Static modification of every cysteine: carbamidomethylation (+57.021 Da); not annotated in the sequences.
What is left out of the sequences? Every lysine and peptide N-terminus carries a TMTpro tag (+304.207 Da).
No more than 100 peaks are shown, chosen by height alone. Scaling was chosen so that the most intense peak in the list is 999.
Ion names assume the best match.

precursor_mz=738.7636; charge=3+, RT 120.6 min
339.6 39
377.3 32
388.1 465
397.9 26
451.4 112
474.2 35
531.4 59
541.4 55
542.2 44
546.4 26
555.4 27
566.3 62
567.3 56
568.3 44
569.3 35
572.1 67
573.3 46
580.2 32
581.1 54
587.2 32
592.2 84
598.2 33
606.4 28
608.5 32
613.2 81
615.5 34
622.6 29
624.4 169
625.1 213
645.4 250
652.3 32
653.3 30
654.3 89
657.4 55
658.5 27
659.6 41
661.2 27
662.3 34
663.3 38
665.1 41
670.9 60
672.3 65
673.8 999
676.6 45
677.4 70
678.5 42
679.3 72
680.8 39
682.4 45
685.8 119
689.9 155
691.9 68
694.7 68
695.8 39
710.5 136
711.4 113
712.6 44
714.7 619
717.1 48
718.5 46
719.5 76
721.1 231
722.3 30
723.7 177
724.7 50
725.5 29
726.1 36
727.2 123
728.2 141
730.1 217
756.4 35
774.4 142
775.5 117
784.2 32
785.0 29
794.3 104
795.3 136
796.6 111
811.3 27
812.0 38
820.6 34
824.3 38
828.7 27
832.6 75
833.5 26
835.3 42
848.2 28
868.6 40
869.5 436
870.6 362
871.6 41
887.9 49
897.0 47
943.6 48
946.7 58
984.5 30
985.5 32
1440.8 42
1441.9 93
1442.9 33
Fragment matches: y4^2+ 388.1; y1 451.4; y7^2+ 541.4; b3 546.4; y2 580.2; y9-H3PO4^2+ 624.4; y8^2+ 625.1; y9^2+ 673.8; y3 677.4; b11^2+ or y10-H2O^2+ 721.1; y10^2+ 730.1; y4 774.4; b6 869.5; y6 984.5; b11 1440.8
Call: GLAPLLPS[Phospho]PPLPPEK (firm)
Modifications: phosphorylation on S8
Formula: C89[13C]14H171N18[15N]4O28P
Mass error: -1.5 ppm
Protein's organism: Mus musculus
Precursor neutral mass: 2213.269 Da
Order not shown by the fragments: G1-A3, P4-L5, P10-L11

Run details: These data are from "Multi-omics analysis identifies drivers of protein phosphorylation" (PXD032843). Sample source (organism): Mus musculus. Sample details: strain: Collaborative Cross strains (mixed in multiplex); material: kidney; treatment: fasted 6 hours; extract: Fe-NTA phosphopeptide enrichment; multiplexed samples: male and female mice of 58 Collaborative Cross strains plus pooled reference. Digestion: trypsin. Method used for fragmentation: CID. Fragment tolerance: 0.5 m/z.